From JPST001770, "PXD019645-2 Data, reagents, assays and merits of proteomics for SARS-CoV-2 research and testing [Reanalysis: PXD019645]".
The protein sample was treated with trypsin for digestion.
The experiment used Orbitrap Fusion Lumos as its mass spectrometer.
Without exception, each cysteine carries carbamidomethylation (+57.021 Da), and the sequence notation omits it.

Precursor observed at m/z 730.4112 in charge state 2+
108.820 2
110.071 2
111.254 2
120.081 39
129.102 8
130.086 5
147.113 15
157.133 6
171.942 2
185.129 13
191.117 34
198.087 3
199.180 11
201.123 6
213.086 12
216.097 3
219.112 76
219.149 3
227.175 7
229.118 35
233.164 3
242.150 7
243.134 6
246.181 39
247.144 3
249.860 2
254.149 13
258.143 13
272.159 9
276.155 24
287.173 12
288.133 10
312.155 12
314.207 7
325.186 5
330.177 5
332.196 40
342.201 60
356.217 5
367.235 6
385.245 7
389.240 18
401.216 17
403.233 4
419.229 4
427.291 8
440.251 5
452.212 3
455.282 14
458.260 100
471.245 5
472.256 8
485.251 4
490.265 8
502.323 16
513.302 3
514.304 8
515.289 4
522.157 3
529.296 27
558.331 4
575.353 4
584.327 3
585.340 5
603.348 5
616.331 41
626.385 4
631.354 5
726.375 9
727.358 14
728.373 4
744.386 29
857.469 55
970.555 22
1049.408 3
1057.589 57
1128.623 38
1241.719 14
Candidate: FALASLLQSAPDVK
Assignment confidence: firm
Modifications: none | Elemental formula: C67H110N16O20 | Calculated mass: 1458.8082 Da | Precursor error: -0.3 ppm | Share of listed intensity explained: 70%
Peak assignments:
m/z 120.081: imm F
m/z 129.102: y1-H2O
m/z 130.086: y1-NH3
m/z 147.113: y1
m/z 157.133: int. AL-CO
m/z 185.129: int. AL
m/z 191.117: a2
m/z 198.087: int. QS-H2O
m/z 199.180: int. LL-CO
m/z 201.123: int. SL
m/z 213.086: int. PD
m/z 216.097: int. QS
m/z 219.112: b2
m/z 227.175: int. LL
m/z 242.150: int. LQ
m/z 246.181: y2
m/z 254.149: int. LAS-H2O
m/z 272.159: int. LAS
m/z 312.155: int. PDV
m/z 314.207: int. SLL
m/z 332.196: b3
m/z 385.245: int. LASL
m/z 403.233: b4
m/z 440.251: y4-H2O
m/z 458.260: y4
m/z 472.256: b5-H2O
m/z 490.265: b5
m/z 529.296: y5
m/z 575.353: a6
m/z 585.340: b6-H2O
m/z 603.348: b6
m/z 616.331: y6
m/z 726.375: y7-H2O
m/z 727.358: y7-NH3
m/z 744.386: y7
m/z 857.469: y8
m/z 970.555: y9
m/z 1057.589: y10
m/z 1128.623: y11